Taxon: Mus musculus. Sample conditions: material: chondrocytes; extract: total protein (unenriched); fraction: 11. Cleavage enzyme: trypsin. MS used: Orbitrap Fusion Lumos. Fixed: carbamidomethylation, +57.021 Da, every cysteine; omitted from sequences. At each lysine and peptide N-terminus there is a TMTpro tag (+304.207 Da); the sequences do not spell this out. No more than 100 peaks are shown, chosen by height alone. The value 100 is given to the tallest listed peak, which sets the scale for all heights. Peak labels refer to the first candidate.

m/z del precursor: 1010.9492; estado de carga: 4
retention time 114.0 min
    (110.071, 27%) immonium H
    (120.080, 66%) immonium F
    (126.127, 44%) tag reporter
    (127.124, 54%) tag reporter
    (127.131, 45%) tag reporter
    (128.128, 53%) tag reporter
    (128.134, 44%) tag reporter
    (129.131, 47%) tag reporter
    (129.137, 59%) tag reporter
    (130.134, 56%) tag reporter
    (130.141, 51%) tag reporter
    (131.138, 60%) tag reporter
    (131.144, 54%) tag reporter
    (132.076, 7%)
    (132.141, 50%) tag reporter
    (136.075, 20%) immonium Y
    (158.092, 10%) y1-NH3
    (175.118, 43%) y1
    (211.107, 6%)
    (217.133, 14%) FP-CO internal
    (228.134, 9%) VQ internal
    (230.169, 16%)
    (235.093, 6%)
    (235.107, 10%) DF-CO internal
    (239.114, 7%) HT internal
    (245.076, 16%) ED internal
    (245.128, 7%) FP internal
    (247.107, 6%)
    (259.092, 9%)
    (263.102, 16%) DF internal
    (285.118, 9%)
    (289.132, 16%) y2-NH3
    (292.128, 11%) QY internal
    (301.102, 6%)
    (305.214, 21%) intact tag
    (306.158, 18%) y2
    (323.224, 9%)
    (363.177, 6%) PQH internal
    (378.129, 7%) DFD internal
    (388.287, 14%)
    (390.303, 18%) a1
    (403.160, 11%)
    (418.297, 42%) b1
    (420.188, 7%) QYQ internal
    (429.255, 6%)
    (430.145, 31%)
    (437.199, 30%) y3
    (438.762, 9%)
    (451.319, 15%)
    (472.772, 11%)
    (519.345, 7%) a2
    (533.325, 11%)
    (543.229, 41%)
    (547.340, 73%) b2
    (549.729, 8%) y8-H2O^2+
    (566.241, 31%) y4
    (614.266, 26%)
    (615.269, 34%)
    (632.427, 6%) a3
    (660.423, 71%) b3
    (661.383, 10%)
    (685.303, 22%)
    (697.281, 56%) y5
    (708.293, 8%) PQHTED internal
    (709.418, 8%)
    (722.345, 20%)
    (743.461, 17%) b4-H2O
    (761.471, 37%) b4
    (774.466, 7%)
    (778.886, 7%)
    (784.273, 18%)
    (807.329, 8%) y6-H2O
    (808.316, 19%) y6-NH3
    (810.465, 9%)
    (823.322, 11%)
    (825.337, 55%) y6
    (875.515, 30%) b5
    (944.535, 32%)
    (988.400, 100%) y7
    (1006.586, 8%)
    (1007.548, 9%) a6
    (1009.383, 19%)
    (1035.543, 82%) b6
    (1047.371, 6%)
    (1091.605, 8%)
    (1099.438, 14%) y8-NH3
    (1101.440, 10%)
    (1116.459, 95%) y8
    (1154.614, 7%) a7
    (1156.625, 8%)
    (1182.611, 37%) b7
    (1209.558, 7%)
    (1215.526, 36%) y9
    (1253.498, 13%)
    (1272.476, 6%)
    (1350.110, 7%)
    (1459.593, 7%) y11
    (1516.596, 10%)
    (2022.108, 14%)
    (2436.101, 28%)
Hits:
* LEITNCFPFPQHTEDDADFDEVQYQMEMMR 99%
Monoisotopic mass: 4039.7698 Da
Precursor error: -0.5 ppm
Matched intensity: 76%
Bonds covered: 17 of 29
Source protein: Eukaryotic translation initiation factor 3 subunit H (Eif3h, Q91WK2)
Organism: Mus musculus
Order not fixed by the main ion series: P8-F19, D20-E21